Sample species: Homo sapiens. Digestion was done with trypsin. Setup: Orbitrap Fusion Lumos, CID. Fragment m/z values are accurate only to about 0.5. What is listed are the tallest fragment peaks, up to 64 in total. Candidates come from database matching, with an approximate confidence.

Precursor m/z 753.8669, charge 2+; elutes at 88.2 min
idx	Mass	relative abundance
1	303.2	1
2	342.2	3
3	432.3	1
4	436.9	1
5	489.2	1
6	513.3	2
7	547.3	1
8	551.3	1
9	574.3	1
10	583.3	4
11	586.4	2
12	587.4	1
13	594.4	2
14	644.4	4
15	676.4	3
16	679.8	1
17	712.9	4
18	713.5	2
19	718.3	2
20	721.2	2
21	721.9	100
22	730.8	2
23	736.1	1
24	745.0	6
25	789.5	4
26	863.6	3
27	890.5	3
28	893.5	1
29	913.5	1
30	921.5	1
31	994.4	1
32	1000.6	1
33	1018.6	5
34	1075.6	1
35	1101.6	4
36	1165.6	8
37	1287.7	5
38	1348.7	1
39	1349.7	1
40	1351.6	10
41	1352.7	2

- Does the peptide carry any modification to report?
  Yes. The peptide carries the following: a TMT 6/10/11-plex tag on the N-terminus and oxidation on M8.

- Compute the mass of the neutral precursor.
  It comes to 1505.719 Da, via (m/z − 1.00728) × 2.

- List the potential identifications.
  [+229.1629]-GPEYLTQM[+15.9949]WH (confident)

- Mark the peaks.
  1351.6 -> b9; 1165.6 -> b8; 745.0 -> prec-H2O++; 1018.6 -> b7; 789.5 -> b5; 890.5 -> b6; 676.4 -> b4; 342.2 -> y2; 718.3 -> y5; 513.3 -> b3; 1352.7 -> b9 13C; 489.2 -> y3; 1000.6 -> b7-H2O

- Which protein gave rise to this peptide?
  Importin-5 (IPO5, O00410), residues 738 to 747.

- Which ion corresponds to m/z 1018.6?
  m/z 1018.6: b7, the first 7 residues (GPEYLTQ), charge 1+.